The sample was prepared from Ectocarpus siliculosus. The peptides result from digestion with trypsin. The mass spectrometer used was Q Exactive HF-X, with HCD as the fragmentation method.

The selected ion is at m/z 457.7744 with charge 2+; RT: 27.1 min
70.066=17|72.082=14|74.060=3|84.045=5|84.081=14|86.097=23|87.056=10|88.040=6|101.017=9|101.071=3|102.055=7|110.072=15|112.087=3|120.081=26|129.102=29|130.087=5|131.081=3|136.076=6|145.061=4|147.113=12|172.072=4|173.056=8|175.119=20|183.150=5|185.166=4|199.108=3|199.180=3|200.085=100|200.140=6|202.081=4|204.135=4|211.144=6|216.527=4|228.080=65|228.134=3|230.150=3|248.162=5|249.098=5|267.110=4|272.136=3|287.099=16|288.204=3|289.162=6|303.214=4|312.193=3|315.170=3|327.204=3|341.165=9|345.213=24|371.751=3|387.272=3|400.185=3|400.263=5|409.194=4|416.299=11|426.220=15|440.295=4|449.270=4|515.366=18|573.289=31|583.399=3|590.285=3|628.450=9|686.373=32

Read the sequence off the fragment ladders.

Given a precursor m/z of 457.7744 and a charge of 2+, the neutral mass equals 913.534 Da.

Reading the y ions from the C-terminus, with water plus a proton (19.018) as the start:
y1 147.113: +128.095 = K
y2 303.214: +156.101 = R
y3 416.299: +113.085 = L/I
y4 515.366: +99.067 = V
y5 628.450: +113.084 = L/I
Subtract the last y ion from the whole peptide (MH+): 286.09 = unidentified residues

b-ion ladder, read starting at the N-terminus, from a single proton (1.007):
b2 173.056: +172.049 = a mass that would fit D + G
b3 287.099: +114.043 = N
b4 400.185: +113.086 = L/I

Putting the steps together: [172.049]NLVLRK. This is not a full sequence. L stands for leucine or isoleucine, which have the same mass.

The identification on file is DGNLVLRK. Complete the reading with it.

DG accounts for the 172.049 gap (calc. 172.048).
Calculated mass 913.535 Da; observed 913.534 Da.

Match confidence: high, 99%
Ion assignments: 147.113 (y1), 303.214 (y2), 416.299 (y3), 515.366 (y4), 628.450 (y5), 371.751 (y6^2), 400.263 (y7^2), 173.056 (b2), 287.099 (b3), 400.185 (b4), 129.102 (y1-H2O), 130.087 (y1-NH3), 88.040 (a1), 145.061 (a2), 327.204 (internal-NLV), 72.082 (imm V), 84.081 (imm K-NH3), 86.097 (imm L/I), 87.056 (imm N), 112.087 (imm R-NH3)